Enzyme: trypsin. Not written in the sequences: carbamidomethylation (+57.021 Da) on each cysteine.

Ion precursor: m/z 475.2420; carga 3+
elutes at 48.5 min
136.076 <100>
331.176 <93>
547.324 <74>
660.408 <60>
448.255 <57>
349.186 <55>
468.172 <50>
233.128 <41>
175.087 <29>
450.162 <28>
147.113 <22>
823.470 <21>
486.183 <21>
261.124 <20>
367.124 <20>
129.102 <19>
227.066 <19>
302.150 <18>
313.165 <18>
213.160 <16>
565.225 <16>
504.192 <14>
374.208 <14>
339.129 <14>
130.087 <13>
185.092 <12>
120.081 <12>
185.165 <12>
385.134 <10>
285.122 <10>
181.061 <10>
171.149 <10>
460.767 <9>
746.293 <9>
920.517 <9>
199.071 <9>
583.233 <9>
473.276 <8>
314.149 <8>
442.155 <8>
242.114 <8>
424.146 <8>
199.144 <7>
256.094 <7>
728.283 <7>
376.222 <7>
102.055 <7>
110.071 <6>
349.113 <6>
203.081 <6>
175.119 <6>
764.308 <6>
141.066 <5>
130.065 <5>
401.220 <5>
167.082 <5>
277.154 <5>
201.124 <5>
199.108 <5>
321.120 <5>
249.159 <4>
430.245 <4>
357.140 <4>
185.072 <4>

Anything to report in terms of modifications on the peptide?
Yes, report oxidation on W11.

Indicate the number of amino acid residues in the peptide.
Peptide length = 12 residues.

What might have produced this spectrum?
EDGTTPYIVVW[+15.9949]K
Confidence: good

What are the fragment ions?
- 147.113: y(1)
- 349.186: y(2)
- 448.255: y(3)
- 547.324: y(4)
- 660.408: y(5)
- 823.470: y(6)
- 920.517: y(7)
- 460.767: y(7) 2+
- 504.192: b(5)
- 764.308: b(7)
- 129.102: y(1)-H2O
- 130.087: y(1)-NH3
- 331.176: y(2)-H2O
- 430.245: y(3)-H2O
- 227.066: b(2)-H2O
- 385.134: b(4)-H2O
- 486.183: b(5)-H2O
- 583.233: b(6)-H2O
- 746.293: b(7)-H2O
- 102.055: a(1)
- 171.149: int(VV-CO)
- 185.165: int(IV-CO)
- 199.108: int(TP)
- 199.144: int(VV)
- 213.160: int(IV)
- 233.128: int(PY-CO)
- 249.159: int(YI-CO)
- 261.124: int(PY)
- 277.154: int(YI)
- 302.150: int(VW[+15.9949])
- 374.208: int(PYI)
- 376.222: int(YIV)
- 401.220: int(VVW[+15.9949])
- 473.276: int(PYIV)
- 136.076: imm. Y